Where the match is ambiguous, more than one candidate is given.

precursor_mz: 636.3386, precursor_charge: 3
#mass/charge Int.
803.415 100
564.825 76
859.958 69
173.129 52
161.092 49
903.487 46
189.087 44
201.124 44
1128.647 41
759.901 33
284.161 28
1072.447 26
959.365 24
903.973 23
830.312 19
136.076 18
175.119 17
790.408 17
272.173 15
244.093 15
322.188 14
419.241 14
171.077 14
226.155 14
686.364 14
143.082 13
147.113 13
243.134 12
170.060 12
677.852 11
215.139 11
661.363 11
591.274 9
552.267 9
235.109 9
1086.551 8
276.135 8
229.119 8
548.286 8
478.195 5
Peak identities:
803.42 → y13^2
564.83 → y9^2
859.96 → y14^2
173.13 → int(SL-CO)
161.09 → a2
903.49 → y7
189.09 → b2
201.12 → int(SL)
1128.65 → y9
759.90 → y12^2
284.16 → b3-H2O
175.12 → y1
790.41 → y6
272.17 → y2
244.09 → int(QD)
419.24 → y3
171.08 → b2-H2O
226.16 → int(PK)
686.36 → y11^2
243.13 → int(LE)
677.85 → y11-NH3^2
215.14 → int(LE-CO)
661.36 → y5
235.11 → int(SF)
276.14 → int(FQ)
548.29 → y4
478.20 → int(SFQD)
Candidate: TSLSFQDPKLELQ(deam)FPR, near certain, 99%
Modified residues: deamidation on Q13 | Elemental formula: C87H135N21O27 | Mass error: +5.4 ppm | Cleavages seen: 12 of 15 | Source protein: Nestin (NES, P48681) | Protein's organism: Homo sapiens | Observed mass: 1905.994 Da

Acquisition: The biological material was derived from Homo sapiens. Sample conditions: material: glioblastoma cell line cells. Ions fragmented via HCD.